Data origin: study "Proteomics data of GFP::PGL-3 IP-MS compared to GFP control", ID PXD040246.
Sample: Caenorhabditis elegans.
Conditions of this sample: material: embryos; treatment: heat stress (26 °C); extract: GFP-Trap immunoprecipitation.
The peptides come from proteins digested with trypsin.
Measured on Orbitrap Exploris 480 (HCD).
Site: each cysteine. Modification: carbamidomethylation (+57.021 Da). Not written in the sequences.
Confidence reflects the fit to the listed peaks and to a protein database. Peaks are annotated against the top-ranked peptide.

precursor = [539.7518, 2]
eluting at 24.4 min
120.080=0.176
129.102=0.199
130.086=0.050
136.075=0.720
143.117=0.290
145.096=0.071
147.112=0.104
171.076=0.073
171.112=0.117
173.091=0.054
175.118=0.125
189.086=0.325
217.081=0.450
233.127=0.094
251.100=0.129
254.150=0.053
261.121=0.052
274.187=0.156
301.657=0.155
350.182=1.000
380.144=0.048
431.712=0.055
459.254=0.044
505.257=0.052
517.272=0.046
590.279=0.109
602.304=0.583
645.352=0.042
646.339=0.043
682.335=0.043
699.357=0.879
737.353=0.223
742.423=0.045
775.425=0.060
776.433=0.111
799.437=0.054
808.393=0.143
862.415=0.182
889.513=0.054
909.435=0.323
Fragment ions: 175.118 is y(1); 505.257 is y(4); 602.304 is y(5); 301.657 is y(5)^2; 699.357 is y(6); 350.182 is y(6)^2; 862.415 is y(7); 431.712 is y(7)^2; 217.081 is b(2); 380.144 is b(3); 682.335 is y(6)-NH3; 189.086 is a(2); 233.127 is YP-CO internal; 261.121 is YP internal; 136.075 is imm(Y)
Likeliest peptide: SEYPPLCGR, probability 99%
Modified residues: only the fixed ones
Chemical formula: C46H71N13O15S
Calculated monoisotopic mass: 1077.4913 Da
Mass error: -2.1 ppm
Cleavages seen: 5 of 8
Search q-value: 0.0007
Protein: Splicing factor 3B subunit 3 (teg-4, O44985)
Organism: Caenorhabditis elegans
Measured neutral mass: 1077.489 Da
Stretches of unproven order: S1-E2, L6-G8